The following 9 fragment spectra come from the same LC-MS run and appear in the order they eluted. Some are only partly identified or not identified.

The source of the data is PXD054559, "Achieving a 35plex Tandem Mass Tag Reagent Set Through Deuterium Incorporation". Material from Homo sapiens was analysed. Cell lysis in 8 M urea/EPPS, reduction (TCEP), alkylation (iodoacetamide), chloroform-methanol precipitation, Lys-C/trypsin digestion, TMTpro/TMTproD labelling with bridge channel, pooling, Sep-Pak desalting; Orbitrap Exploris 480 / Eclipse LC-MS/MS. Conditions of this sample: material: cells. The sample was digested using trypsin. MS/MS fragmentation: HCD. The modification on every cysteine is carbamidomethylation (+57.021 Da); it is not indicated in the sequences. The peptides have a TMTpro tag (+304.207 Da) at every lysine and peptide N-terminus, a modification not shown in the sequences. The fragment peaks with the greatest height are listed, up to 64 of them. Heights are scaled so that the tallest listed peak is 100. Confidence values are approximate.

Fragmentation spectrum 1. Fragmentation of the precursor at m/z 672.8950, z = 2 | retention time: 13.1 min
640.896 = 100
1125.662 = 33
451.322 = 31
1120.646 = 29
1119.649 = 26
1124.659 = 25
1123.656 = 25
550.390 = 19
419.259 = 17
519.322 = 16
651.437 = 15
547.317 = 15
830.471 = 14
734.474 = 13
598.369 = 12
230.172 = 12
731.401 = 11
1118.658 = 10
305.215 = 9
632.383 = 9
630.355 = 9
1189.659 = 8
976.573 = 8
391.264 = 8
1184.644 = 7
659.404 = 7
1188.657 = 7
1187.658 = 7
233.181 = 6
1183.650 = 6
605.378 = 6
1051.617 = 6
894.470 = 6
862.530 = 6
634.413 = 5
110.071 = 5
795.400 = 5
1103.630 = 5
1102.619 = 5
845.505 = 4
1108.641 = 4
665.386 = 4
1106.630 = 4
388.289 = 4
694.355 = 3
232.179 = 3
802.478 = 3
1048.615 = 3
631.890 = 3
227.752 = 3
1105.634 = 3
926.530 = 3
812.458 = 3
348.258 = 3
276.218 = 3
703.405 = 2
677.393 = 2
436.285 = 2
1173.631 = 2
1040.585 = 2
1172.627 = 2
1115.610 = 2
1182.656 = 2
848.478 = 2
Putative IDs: {"NAGM(+15.99)TVK": 0.98}
Assignments: 640.896 (parent-CH4SO++), 451.322 (y1), 550.390 (y2), 419.259 (b1), 519.322 (a3), 651.437 (y3), 547.317 (b3), 830.471 (b6-CH4SO), 734.474 (y4-CH4SO), 731.401 (b5-CH4SO), 305.215 (whole tag), 630.355 (b4-CH4SO), 391.264 (a1), 894.470 (b6), 862.530 (y6-CH4SO), 634.413 (y3-NH3), 795.400 (b5), 694.355 (b4), 926.530 (y6)

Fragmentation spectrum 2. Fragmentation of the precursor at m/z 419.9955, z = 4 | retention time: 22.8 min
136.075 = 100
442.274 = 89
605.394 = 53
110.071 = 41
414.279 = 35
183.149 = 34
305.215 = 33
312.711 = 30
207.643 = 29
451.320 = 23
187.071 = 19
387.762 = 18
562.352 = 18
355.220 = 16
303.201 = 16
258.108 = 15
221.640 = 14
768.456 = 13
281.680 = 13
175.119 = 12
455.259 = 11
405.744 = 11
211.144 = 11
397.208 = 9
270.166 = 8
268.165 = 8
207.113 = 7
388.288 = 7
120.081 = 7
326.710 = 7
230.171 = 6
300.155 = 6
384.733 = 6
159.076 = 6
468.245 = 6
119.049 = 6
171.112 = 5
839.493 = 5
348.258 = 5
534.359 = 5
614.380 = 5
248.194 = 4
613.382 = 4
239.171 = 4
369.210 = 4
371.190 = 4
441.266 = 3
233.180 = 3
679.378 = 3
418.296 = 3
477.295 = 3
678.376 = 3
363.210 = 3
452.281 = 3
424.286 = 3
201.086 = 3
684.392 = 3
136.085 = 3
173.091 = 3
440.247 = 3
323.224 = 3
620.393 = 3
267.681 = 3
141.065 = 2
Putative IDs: {"HPLGEAYAT(-18.01)K": 0.90}
Assignments: 136.075 (Y immonium), 442.274 (b1), 605.394 (y3), 110.071 (H immonium), 414.279 (a1), 183.149 (PL-CO internal), 305.215 (whole tag), 451.320 (y1), 187.071 (GE internal), 355.220 (b4++), 303.201 (y3++), 258.108 (GEA internal), 221.640 (b1++), 768.456 (y4), 455.259 (b6++), 211.144 (PL internal), 397.208 (PLGE internal), 270.166 (b2++), 268.165 (PLG internal), 326.710 (b3++), 300.155 (LGE internal), 384.733 (y4++), 159.076 (GE-CO internal), 468.245 (PLGEA internal), 171.112 (LG internal), 839.493 (y5), 534.359 (y2), 371.190 (LGEA internal), 201.086 (EA internal), 173.091 (EA-CO internal), 267.681 (y2++)

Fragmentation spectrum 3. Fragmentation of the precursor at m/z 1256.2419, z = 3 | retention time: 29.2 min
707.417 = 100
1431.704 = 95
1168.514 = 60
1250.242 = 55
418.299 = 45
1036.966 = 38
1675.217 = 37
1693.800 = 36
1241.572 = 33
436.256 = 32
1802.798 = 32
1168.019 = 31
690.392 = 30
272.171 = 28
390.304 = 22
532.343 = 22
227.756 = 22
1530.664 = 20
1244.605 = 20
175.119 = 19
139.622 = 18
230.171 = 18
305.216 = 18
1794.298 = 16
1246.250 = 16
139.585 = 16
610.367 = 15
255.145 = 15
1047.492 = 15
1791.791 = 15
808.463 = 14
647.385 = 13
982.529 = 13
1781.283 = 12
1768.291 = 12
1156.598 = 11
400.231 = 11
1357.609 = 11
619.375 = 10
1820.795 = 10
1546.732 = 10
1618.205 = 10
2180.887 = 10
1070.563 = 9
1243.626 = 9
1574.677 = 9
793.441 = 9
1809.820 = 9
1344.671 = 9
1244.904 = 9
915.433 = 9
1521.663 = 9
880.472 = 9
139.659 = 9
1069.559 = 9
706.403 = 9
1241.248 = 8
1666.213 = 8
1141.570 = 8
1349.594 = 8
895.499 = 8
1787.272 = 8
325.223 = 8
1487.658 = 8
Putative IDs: {"LNSSSSSSSNSSN(+0.98)EREDFDSTSSSSSTPPLQPR": 0.45, "LNSSSSSSSN(+0.98)SSNEREDFDSTSSSSSTPPLQPR": 0.40, "LNSSSSSSSNSSNEREDFDSTSSSSSTPPLQPR at M+1": 0.05}
Assignments, assuming the first: 707.417 (y6), 1431.704 (y14), 1168.514 (b19++), 1250.242 (parent-H2O+++), 418.299 (b1), 1675.217 (y32++), 1693.800 (y16), 436.256 (PPLQ internal), 690.392 (y6-NH3), 272.171 (y2), 390.304 (a1), 532.343 (b2), 1530.664 (b27++), 175.119 (y1), 305.216 (whole tag), 610.367 (y5), 255.145 (y2-NH3), 1047.492 (y19++), 1791.791 (y17-NH3), 808.463 (y7), 982.529 (y9), 1156.598 (y11), 400.231 (y3), 619.375 (b3), 1546.732 (y15), 1618.205 (y31++), 1070.563 (y10 isotope), 1243.626 (y12), 1574.677 (y30++), 793.441 (b5), 1344.671 (y13), 915.433 (b15++), 1521.663 (b27-H2O++), 880.472 (b6), 1069.559 (y10), 706.403 (b4), 1666.213 (y32-H2O++), 1141.570 (b9), 1349.594 (b23++), 895.499 (y8), 1487.658 (y28++)

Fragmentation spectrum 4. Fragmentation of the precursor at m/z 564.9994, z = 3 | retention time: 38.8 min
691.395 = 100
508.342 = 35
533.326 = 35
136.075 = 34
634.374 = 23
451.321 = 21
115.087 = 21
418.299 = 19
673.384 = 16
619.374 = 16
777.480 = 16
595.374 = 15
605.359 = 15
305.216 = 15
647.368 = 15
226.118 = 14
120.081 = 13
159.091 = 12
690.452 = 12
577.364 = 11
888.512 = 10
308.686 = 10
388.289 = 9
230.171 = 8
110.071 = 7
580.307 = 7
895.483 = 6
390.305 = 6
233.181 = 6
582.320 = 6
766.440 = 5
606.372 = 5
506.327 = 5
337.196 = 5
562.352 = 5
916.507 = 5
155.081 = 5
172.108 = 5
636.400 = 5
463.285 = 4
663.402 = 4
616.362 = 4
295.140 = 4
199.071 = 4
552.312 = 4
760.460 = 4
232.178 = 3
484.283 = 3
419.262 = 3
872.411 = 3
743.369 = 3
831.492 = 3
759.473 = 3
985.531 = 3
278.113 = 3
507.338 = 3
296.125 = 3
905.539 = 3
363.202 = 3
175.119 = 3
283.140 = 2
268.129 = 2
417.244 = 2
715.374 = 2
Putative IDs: {"LDTGPQS(-18.01)LSGK": 0.50, "LDTGPQSLS(-18.01)GK": 0.30}
Assignments, assuming the first: 691.395 (b4), 508.342 (y2), 533.326 (b2), 634.374 (b3), 451.321 (y1), 418.299 (b1), 673.384 (b4-H2O), 777.480 (y5), 595.374 (y3), 305.216 (whole tag), 226.118 (PQ internal), 690.452 (y4-H2O), 577.364 (y3-H2O), 888.512 (y6-NH3), 390.305 (a1), 916.507 (b6), 155.081 (GP internal), 663.402 (a4), 616.362 (b3-H2O), 295.140 (PQS(-18.01) internal), 760.460 (y5-NH3), 759.473 (y5-H2O), 985.531 (b7), 905.539 (y6), 283.140 (GPQ internal)

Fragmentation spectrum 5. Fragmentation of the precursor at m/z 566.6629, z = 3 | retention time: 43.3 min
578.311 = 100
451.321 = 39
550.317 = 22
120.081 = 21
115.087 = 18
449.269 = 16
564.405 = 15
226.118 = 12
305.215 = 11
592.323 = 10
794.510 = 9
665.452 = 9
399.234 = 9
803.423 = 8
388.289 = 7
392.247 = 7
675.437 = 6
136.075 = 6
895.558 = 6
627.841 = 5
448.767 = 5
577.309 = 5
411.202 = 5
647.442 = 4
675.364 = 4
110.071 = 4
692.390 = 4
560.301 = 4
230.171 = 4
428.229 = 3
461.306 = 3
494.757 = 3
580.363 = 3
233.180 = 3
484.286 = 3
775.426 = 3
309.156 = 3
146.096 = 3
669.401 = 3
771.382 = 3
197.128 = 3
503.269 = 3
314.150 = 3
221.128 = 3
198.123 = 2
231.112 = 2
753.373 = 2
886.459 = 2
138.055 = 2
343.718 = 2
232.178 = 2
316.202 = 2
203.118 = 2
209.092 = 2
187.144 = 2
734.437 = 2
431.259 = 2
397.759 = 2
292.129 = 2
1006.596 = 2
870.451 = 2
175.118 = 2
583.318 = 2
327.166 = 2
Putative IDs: {"SGEPQTFT(-18.01)LK": 0.65, "SGEPQT(-18.01)FTLK": 0.15}
Assignments, assuming the first: 578.311 (b3), 451.321 (y1), 550.317 (a3), 120.081 (F immonium), 449.269 (b2), 564.405 (y2), 226.118 (PQ internal), 305.215 (whole tag), 794.510 (y4), 803.423 (b5), 392.247 (b1), 895.558 (y5), 647.442 (y3), 675.364 (b4), 560.301 (b3-H2O), 775.426 (a5), 309.156 (PQT-H2O internal), 197.128 (T(-18.01)L internal), 198.123 (PQ-CO internal), 231.112 (FT(-18.01) internal), 886.459 (b6-H2O), 203.118 (FT(-18.01)-CO internal), 431.259 (b2-H2O), 397.759 (y4++), 1006.596 (y6-NH3), 327.166 (PQT internal)

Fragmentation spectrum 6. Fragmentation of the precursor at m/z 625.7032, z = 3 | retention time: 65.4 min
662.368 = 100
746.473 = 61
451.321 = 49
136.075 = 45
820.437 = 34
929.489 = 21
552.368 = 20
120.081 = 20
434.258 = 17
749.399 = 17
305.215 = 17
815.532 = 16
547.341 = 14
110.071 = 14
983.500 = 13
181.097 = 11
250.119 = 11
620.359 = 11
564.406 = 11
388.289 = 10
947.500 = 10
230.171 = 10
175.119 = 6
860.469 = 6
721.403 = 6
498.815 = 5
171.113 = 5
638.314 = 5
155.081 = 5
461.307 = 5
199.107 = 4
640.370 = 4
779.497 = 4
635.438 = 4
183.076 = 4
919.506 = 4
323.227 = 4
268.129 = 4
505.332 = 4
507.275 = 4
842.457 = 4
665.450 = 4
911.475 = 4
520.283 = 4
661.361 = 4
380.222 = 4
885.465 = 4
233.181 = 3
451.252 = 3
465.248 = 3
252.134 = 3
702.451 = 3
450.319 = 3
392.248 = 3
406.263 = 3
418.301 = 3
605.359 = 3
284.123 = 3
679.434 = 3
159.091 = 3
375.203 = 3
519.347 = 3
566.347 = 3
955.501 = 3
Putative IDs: no peptide assigned

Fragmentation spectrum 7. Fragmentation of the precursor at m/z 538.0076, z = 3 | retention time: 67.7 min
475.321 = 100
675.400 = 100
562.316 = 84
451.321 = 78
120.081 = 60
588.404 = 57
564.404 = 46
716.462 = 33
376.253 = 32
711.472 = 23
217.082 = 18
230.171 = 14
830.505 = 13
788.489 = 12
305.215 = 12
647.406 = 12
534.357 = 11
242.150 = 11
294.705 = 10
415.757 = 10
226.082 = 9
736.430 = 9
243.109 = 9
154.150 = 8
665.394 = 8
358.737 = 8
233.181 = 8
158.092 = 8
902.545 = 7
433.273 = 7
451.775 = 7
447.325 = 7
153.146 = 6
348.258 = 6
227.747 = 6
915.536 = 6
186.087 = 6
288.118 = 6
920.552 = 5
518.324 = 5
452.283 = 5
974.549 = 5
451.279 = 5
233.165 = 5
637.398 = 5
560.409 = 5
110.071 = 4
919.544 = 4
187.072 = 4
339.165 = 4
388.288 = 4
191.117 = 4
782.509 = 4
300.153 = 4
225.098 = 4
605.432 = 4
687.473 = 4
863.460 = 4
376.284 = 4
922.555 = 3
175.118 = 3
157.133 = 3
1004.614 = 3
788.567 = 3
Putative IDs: {"AVLQNAFLK": 0.99}
Assignments: 475.321 (b2), 451.321 (y1), 120.081 (F immonium), 588.404 (b3), 564.404 (y2), 716.462 (b4), 376.253 (b1), 711.472 (y3), 830.505 (b5), 305.215 (whole tag), 242.150 (LQ internal), 243.109 (QN internal), 158.092 (NA-CO internal), 447.325 (a2), 348.258 (a1), 186.087 (NA internal), 560.409 (a3), 782.509 (y4)

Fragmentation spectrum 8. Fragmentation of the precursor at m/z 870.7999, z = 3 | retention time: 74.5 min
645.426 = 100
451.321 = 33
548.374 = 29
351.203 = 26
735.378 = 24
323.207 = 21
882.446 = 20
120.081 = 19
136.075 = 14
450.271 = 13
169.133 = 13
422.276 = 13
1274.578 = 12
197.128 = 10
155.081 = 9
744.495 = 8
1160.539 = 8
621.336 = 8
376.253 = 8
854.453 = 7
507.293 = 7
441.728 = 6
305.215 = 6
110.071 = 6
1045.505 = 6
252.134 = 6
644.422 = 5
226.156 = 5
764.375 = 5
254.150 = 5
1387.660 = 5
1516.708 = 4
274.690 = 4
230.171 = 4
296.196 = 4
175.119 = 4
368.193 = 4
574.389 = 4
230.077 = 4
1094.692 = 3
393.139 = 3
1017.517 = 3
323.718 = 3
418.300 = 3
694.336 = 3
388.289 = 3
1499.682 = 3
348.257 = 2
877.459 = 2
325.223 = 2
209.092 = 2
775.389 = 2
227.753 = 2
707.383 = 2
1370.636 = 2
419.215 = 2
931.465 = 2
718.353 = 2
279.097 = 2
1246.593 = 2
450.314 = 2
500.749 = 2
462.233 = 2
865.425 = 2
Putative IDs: {"AMNNFYDNIEPGPVVPPK": 0.99}
Assignments: 645.426 (y3), 451.321 (y1), 548.374 (y2), 351.203 (PGPV internal), 735.378 (b4), 882.446 (b5), 120.081 (F immonium), 136.075 (Y immonium), 450.271 (PGPVV internal), 169.133 (PV-CO internal), 1274.578 (b8), 197.128 (PV internal), 155.081 (PG internal), 744.495 (y4), 1160.539 (b7), 621.336 (b3), 376.253 (b1), 854.453 (a5), 507.293 (b2), 305.215 (whole tag), 1045.505 (b6), 252.134 (PGP internal), 254.150 (GPV internal), 1387.660 (b9), 1516.708 (b10), 274.690 (y2++), 296.196 (PVV internal), 230.077 (DN internal), 1094.692 (y8), 393.139 (YDN internal), 1017.517 (a6), 1499.682 (b10-NH3), 348.257 (a1), 707.383 (a4), 1370.636 (b9-NH3), 718.353 (b4-NH3), 279.097 (YD internal), 1246.593 (a8), 865.425 (b5-NH3)

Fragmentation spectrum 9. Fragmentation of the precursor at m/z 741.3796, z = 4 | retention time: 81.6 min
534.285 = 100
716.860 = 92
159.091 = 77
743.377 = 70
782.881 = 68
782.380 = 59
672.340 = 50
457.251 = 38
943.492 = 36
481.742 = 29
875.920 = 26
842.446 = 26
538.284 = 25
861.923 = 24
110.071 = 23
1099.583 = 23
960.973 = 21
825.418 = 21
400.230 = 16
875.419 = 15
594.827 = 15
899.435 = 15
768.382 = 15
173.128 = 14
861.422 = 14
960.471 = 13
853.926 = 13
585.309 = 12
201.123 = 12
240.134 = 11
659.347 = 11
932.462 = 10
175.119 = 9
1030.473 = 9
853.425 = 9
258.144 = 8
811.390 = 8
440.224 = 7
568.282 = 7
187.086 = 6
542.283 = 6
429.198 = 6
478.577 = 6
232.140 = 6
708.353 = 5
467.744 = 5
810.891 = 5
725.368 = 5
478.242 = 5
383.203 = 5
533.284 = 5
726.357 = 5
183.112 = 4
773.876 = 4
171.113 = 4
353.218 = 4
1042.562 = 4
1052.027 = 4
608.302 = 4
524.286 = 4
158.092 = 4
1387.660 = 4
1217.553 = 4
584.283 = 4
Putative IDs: {"NDPGHHIIEDMWLGVTVASQGPAGR at M+1": 0.99}
Assignments: 534.285 (b2), 716.860 (b10++), 159.091 (W immonium), 743.377 (y8), 782.881 (b11++ isotope), 782.380 (b11++), 672.340 (y7), 457.251 (y5), 943.492 (y10), 481.742 (b6++), 875.920 (b12++ isotope), 842.446 (y9), 538.284 (b7++), 110.071 (H immonium), 1099.583 (y12), 960.973 (b14++ isotope), 825.418 (b5), 400.230 (y4), 875.419 (b12++), 594.827 (b8++), 173.128 (VT-CO internal), 960.471 (b14++), 585.309 (y6), 201.123 (VT internal), 240.134 (GVT-H2O internal), 659.347 (b9++), 175.119 (y1), 258.144 (GVT internal), 440.224 (y5-NH3), 568.282 (y6-NH3), 542.283 (PGHHI internal), 429.198 (PGHH internal), 478.577 (b10+++ isotope), 232.140 (y2), 725.368 (y8-H2O), 478.242 (b10+++), 383.203 (y4-NH3), 726.357 (y8-NH3), 183.112 (VT-H2O internal), 171.113 (LG internal), 1042.562 (y11), 158.092 (y1-NH3)